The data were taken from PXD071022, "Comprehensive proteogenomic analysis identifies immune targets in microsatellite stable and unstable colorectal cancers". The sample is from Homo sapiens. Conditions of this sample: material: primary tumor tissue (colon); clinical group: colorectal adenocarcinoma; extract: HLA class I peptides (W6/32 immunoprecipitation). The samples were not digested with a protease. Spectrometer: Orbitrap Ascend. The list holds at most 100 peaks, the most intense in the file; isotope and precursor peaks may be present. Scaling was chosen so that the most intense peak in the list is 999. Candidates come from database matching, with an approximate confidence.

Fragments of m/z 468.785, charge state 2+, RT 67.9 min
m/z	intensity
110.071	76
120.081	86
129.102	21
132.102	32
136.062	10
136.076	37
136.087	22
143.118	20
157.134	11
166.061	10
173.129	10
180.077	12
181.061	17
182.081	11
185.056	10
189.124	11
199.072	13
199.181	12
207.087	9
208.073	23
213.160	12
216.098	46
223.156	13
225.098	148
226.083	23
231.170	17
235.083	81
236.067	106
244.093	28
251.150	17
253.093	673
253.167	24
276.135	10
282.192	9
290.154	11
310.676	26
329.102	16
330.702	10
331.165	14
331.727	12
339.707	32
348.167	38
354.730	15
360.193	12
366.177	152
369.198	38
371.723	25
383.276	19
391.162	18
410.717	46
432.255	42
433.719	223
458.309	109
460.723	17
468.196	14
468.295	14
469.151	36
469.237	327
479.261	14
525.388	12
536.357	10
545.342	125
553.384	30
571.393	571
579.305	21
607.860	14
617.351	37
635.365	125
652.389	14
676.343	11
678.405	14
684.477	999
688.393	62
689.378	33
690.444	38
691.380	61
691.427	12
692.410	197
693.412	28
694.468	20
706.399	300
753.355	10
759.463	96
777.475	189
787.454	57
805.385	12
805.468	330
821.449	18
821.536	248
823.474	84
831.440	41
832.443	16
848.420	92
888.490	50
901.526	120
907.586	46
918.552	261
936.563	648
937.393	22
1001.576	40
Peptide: DHLLRAVL
Conf.: high
Not ruled out: none found
Mods: none | Molecular formula: C42H73N13O11 | Calculated mass: 935.5553 Da | Bond coverage: 7 of 7 | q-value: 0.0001 | Protein match: Ubiquitin carboxyl-terminal hydrolase 9X (USP9X, Q93008) | Order taken from the database: none
Assignments: 110.071 is immonium H; 132.102 is y1; 213.160 is y2-H2O; 223.156 is internal-HL-CO; 225.098 is a2; 231.170 is y2; 235.083 is b2-H2O; 251.150 is internal-HL; 253.093 is b2; 348.167 is b3-H2O; 366.177 is b3; 383.276 is internal-LLR; 458.309 is y4; 479.261 is b4; 571.393 is y5; 617.351 is b5-H2O; 635.365 is b5; 678.405 is a6; 684.477 is y6; 688.393 is b6-H2O; 689.378 is b6-NH3; 706.399 is b6; 777.475 is a7; 787.454 is b7-H2O; 805.468 is b7; 821.536 is y7; 936.563 is precursor